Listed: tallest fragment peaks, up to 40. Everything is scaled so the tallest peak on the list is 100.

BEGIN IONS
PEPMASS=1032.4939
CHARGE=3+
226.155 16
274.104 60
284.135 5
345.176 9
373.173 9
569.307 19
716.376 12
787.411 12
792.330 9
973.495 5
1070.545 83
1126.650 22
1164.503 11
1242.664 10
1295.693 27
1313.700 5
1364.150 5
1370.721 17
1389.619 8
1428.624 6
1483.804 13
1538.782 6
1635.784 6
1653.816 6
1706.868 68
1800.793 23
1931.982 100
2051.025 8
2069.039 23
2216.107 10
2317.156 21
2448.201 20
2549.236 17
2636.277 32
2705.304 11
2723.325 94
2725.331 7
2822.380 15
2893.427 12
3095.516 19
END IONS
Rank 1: SDAVSSTMTFHPQPAGGEPKPWAFPAPER [0.99]
Mods: none
Mass error: -0.3 ppm
Share of listed intensity explained: 85%
Protein: Peptidase M16 inactive domain protein (SRIMR7_10005, A0ABY3YWU7)
Measured neutral mass: 3094.460 Da
Peak annotations:
* 569.307 = y5
* 716.376 = y6
* 787.411 = y7
* 973.495 = y8
* 1070.545 = y9
* 1295.693 = y11
* 1538.782 = y14
* 1706.868 = y16
* 1931.982 = y18
* 2069.039 = y19
* 2216.107 = y20
* 2317.156 = y21
* 2448.201 = y22
* 2549.236 = y23
* 2636.277 = y24
* 2723.325 = y25
* 2822.380 = y26
* 2893.427 = y27
* 274.104 = b3
* 373.173 = b4
* 1164.503 = b11
* 1389.619 = b13
* 1800.793 = b18
* 2051.025 = y19-H2O
* 2705.304 = y25-H2O
* 345.176 = a4
* 226.155 = internal PK

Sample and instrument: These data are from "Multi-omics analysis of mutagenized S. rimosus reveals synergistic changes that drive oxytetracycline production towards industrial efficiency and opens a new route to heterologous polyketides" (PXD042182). Biological source: Streptomyces rimosus subsp. rimosus. Conditions of this sample: material: cells. Digestion: trypsin. These spectra were measured on Q Exactive HF. Where isotope peaks gave a fragment's charge, it was converted to its singly charged m/z.